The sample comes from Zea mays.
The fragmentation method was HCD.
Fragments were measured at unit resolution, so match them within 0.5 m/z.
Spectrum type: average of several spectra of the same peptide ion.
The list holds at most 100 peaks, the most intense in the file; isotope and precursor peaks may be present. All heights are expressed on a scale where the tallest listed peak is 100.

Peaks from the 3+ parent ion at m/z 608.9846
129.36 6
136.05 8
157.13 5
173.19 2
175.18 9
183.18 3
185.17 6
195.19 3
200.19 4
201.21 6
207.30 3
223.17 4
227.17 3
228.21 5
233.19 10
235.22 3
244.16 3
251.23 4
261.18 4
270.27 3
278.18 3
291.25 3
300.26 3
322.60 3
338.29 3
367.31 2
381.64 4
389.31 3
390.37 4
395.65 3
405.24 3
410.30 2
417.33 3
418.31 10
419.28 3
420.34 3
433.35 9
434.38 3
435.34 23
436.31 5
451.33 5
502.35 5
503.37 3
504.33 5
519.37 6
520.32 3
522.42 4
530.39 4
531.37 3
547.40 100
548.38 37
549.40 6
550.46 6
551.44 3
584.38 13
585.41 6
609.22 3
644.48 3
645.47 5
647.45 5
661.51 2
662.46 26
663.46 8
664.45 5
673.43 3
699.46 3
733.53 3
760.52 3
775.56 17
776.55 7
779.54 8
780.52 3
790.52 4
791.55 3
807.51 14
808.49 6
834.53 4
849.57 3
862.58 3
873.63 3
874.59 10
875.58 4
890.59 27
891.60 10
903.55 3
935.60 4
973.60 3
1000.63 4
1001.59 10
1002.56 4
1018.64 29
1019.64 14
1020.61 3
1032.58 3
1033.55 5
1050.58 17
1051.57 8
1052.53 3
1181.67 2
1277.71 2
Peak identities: y1 at 175.18 | b2 at 270.27 | y2 at 338.29 | y3-H2O at 417.33 | y3-NH3 at 418.31 | y3-NH3+i at 419.28 | b3 at 433.35 | b3+i at 434.38 | y3 at 435.34 | y3+i at 436.31 | b4 at 547.40 | y4 at 548.38 | y4+i at 549.40 | y5-NH3 at 645.47 | y5 at 662.46 | y5+i at 663.46 | y6 at 775.56 | y6+i at 776.55 | a6 at 779.54 | b6-NH3 at 790.52 | b6 at 807.51 | b6+i at 808.49 | y7 at 890.59 | y7+i at 891.60 | b7 at 935.60 | y8-NH3 at 1001.59 | y8-NH3+i at 1002.56 | y8 at 1018.64 | y8+i at 1019.64 | b8-H2O at 1032.58 | b8 at 1050.58 | b8+i at 1051.57 | y9 at 1181.67 | b10 at 1277.71
Shortlist:
* RLYNPYQDLNLPYR, probability 99%
Matched intensity: 63%; Bonds covered: 12 of 13